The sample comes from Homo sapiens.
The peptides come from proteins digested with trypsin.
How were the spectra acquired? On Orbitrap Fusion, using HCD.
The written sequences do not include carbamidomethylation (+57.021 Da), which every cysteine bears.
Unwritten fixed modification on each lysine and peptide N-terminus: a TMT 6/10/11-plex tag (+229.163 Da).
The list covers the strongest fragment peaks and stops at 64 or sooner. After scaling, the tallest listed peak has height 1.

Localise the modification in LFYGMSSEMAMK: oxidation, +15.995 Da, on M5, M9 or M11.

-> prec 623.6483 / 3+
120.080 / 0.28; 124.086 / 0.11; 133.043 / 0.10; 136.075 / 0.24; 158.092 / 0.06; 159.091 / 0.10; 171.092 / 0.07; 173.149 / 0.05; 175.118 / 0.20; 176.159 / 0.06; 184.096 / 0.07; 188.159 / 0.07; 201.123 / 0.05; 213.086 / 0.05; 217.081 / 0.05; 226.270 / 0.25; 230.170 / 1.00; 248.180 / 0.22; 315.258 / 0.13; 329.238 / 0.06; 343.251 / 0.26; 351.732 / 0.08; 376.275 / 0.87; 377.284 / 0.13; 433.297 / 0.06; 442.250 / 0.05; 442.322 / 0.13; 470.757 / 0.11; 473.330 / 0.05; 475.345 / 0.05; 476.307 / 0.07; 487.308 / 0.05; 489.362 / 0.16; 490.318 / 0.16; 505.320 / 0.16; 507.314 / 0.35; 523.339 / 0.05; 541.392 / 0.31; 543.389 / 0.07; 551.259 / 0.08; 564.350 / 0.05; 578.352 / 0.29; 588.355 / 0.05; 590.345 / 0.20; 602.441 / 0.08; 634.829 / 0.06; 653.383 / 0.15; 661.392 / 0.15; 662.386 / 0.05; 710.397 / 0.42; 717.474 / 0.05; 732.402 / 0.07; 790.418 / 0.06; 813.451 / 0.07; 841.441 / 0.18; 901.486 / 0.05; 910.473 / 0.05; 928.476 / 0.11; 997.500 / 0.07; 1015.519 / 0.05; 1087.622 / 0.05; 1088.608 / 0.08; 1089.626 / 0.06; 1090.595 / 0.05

The site that agrees with y2 at 507.314 and y3 at 578.352 is M9 and not M11. M9 fits b5 at 841.441, b6 at 928.476 and b7 at 1015.519; the alternative, M5, fails to. The peptide is LFYGMSSEM[+15.9949]AMK, with the modification on M9.

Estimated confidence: 99%
Peak annotations:
- tag ion, 230.170
- y1, 376.275
- b4, 710.397
- y2, 507.314
- y3, 578.352
- F immonium, 120.080
- b1, 343.251
- Y immonium, 136.075
- b5, 841.441
- b2, 490.318
- b3, 653.383
- y4-CH4SO, 661.392
- a1, 315.258
- b6, 928.476
- b7-H2O, 997.500
- a5, 813.451
- b6-H2O, 910.473
- int(SE), 217.081
- b7, 1015.519